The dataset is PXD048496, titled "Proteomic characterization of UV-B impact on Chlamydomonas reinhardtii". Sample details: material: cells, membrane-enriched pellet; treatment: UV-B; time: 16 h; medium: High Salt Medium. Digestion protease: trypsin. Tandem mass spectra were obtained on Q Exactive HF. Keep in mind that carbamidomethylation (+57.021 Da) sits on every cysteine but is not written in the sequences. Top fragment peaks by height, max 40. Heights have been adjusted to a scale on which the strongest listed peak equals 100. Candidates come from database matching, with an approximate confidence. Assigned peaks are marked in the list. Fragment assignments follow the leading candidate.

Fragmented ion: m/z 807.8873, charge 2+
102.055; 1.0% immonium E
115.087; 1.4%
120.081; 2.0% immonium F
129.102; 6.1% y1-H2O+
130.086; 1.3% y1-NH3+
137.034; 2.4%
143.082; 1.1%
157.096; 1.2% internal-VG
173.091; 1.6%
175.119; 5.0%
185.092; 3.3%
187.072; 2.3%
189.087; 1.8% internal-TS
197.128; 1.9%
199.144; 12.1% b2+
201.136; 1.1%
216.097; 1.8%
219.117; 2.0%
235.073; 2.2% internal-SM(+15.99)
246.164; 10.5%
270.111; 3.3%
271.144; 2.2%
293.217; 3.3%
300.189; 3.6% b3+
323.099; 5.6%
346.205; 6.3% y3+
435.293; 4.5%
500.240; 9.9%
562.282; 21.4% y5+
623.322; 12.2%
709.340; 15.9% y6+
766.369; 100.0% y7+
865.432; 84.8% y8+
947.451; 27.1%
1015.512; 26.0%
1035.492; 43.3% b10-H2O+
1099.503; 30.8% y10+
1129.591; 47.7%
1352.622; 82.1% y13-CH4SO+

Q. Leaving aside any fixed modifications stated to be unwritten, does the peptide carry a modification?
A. Yes, report oxidation on M7.

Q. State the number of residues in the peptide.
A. The peptide has 15 residues.

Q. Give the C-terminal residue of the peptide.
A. Residue: lysine (K).

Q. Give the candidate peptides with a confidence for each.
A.
1) VVTSESM(+15.99)VGFSEQAK | very high, 99%

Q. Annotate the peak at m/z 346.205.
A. Ion y3+ is the peak at m/z 346.205: the last 3 residues (QAK), charge 1+.

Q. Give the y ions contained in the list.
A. y3, y5, y6, y7, y8 and y10.